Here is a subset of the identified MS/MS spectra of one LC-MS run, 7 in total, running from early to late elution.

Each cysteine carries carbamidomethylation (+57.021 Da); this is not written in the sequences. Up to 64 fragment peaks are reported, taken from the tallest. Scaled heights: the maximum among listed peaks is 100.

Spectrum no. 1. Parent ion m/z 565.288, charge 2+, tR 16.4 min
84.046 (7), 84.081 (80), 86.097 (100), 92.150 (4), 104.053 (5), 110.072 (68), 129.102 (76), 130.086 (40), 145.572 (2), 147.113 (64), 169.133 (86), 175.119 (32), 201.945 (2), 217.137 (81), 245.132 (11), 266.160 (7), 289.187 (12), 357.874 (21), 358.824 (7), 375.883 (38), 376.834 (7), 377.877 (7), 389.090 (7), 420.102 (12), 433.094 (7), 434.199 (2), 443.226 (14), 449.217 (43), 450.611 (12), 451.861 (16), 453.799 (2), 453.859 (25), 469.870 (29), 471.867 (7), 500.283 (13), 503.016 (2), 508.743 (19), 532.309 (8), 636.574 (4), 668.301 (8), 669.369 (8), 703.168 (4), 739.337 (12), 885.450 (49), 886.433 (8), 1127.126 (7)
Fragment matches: 86.097 is imm L/I, 217.137 is a2, 84.081 is imm K-NH3, 129.102 is y1-H2O, 110.072 is imm H, 147.113 is y1, 885.450 is y8, 130.086 is y1-NH3, 508.743 is y9++, 443.226 is y8++, 289.187 is y3, 245.132 is b2, 669.369 is y6, 532.309 is y5, 266.160 is HK internal, 84.046 is imm E-H2O, 104.053 is imm M
Sequence: IMSEHKDAAK (99%)

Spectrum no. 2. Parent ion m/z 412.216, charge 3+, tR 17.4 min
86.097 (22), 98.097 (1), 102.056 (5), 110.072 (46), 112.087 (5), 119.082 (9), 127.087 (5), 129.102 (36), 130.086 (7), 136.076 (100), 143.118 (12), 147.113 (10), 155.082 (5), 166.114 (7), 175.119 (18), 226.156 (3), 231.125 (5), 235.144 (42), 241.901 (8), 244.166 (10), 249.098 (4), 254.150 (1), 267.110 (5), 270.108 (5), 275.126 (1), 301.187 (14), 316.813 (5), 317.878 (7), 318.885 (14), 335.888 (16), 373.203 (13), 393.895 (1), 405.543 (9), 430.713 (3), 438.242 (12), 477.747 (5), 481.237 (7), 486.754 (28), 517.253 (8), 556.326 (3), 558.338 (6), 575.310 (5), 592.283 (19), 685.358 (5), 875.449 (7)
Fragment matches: 136.076 is imm Y, 110.072 is imm H, 235.144 is a2, 129.102 is y1-H2O, 486.754 is y9++, 301.187 is y3, 438.242 is y4, 244.166 is y2, 147.113 is y1, 130.086 is y1-NH3, 875.449 is y8, 477.747 is y9-H2O++, 127.087 is PG-CO internal, 155.082 is PG internal, 270.108 is PGD internal, 575.310 is y5, 226.156 is y2-H2O, 275.126 is HH internal
Sequence: VYPGDKHHGPK (99%)

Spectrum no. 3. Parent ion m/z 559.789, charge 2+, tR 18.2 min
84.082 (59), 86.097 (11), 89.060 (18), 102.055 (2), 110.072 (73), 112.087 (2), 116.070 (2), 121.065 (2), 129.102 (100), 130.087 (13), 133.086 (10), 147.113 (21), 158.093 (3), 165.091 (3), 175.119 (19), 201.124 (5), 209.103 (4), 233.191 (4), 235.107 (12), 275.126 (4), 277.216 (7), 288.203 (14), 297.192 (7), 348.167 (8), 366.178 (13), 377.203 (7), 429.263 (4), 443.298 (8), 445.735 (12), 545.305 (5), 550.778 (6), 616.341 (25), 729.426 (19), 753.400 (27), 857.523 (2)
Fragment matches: 110.072 is imm H, 753.400 is y6, 616.341 is y5, 175.119 is y1, 288.203 is y2, 366.178 is b3, 445.735 is y7++, 86.097 is imm L/I, 348.167 is b3-H2O, 377.203 is y6++, 550.778 is p-H2O++, 545.305 is y4, 201.124 is a2, 275.126 is HH internal, 209.103 is HA internal, 158.093 is y1-NH3, 112.087 is imm R-NH3, 102.055 is a1
Sequence: EVHHAQEIR (99%)

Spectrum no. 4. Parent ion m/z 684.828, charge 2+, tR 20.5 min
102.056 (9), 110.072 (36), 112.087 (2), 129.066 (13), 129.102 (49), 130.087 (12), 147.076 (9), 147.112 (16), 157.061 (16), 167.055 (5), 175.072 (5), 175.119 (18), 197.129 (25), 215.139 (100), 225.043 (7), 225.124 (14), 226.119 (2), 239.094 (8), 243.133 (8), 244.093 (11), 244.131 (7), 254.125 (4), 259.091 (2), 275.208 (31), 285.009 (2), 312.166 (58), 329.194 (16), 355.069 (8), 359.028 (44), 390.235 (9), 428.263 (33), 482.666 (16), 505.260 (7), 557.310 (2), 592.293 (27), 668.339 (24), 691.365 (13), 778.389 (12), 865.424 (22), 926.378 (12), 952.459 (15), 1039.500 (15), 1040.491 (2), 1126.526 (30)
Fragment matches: 215.139 is a2, 129.102 is y1-H2O, 275.208 is y2, 1126.526 is y11, 592.293 is y5, 865.424 is y8, 147.112 is y1, 157.061 is SS-H2O internal, 1039.500 is y10, 952.459 is y9, 225.124 is b2-H2O, 691.365 is y6, 778.389 is y7, 130.087 is y1-NH3, 147.076 is SS-CO internal, 102.056 is a1, 390.235 is y3, 243.133 is b2, 244.131 is DK internal, 505.260 is y4, 175.072 is SS internal
Sequence: ELSSSSSVSDDKK (99%)

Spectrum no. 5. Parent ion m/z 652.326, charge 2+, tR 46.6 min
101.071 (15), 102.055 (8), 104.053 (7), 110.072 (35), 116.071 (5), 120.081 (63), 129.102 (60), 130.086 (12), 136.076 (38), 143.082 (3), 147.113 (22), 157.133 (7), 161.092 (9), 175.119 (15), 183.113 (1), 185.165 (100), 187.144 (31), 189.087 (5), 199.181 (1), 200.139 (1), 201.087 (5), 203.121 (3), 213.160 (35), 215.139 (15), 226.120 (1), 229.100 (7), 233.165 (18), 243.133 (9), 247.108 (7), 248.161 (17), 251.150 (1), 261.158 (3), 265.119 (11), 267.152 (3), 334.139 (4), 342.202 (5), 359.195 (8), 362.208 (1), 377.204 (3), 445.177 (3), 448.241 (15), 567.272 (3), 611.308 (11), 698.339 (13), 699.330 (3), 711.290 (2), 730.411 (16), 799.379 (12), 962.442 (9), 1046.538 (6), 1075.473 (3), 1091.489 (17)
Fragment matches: 185.165 is a2, 129.102 is y1-H2O, 136.076 is imm Y, 213.160 is b2, 147.113 is y1, 248.161 is y2, 1091.489 is y9, 448.241 is y4, 215.139 is IE-CO internal, 698.339 is y6, 130.086 is y1-NH3, 799.379 is y7, 265.119 is YT internal, 611.308 is y5, 962.442 is y8, 161.092 is TS-CO internal, 243.133 is IE internal, 359.195 is y3-H2O, 102.055 is imm E, 247.108 is YT-H2O internal, 201.087 is AE internal, 342.202 is b3, 189.087 is TS internal, 377.204 is y3
Sequence: VIEYTSYAETK (99%)

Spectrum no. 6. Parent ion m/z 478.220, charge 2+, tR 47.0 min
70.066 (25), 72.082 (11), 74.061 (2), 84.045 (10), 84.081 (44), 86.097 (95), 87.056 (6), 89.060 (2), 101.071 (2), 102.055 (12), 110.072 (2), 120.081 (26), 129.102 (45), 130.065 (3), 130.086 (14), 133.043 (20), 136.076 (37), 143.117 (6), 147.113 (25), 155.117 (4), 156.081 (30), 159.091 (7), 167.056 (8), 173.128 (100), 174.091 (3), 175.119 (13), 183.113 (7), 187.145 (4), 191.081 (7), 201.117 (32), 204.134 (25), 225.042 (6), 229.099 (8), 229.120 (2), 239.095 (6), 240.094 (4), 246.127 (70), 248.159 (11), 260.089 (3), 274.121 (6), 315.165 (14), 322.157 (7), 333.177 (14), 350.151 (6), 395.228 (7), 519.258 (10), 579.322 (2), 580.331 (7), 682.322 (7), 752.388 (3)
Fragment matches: 86.097 is imm L/I, 246.127 is a2, 129.102 is y1-H2O, 84.081 is imm K-NH3, 136.076 is imm Y, 204.134 is y2, 147.113 is y1, 133.043 is a1, 130.086 is y1-NH3, 333.177 is y3, 315.165 is y3-H2O, 102.055 is imm E, 84.045 is imm E-H2O, 519.258 is y4, 682.322 is y5, 322.157 is YW-CO internal, 159.091 is imm W, 350.151 is YW internal, 274.121 is b2
Sequence: CLYWEGK (99%)

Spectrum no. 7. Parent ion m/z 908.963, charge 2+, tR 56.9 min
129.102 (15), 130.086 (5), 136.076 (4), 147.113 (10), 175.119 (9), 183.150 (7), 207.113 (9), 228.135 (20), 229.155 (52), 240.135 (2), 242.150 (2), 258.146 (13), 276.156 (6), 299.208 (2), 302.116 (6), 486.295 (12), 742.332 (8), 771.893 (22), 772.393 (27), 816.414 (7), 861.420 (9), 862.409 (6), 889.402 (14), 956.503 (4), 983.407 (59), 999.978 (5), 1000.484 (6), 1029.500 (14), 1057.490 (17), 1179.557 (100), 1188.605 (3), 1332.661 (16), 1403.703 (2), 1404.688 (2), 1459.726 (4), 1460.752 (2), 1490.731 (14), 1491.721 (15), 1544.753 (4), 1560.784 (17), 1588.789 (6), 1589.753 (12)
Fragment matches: 229.155 is y2, 228.135 is b3, 1560.784 is a17, 1332.661 is y13, 1490.731 is y15, 258.146 is VSA internal, 1588.789 is b17, 956.503 is b11, 136.076 is imm Y, 1188.605 is y11, 1403.703 is y14, 240.135 is VSA-H2O internal
Sequence: GGLVSAGSGNRPPSSYTPI (90%)

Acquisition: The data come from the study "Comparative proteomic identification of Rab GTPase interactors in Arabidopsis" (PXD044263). The sample material stems from Arabidopsis thaliana. The sample: strain: Col-0; material: roots; treatment: naphthyl acetic acid; dose: 5 µM; time: 3 days after treatment (17 days growth); medium: 0.3x Murashige and Skoog, 1% sucrose, liquid; extract: anti-GFP co-immunoprecipitation of crosslinked microsomes. Enzyme: trypsin. Mass spectrometer: Q Exactive.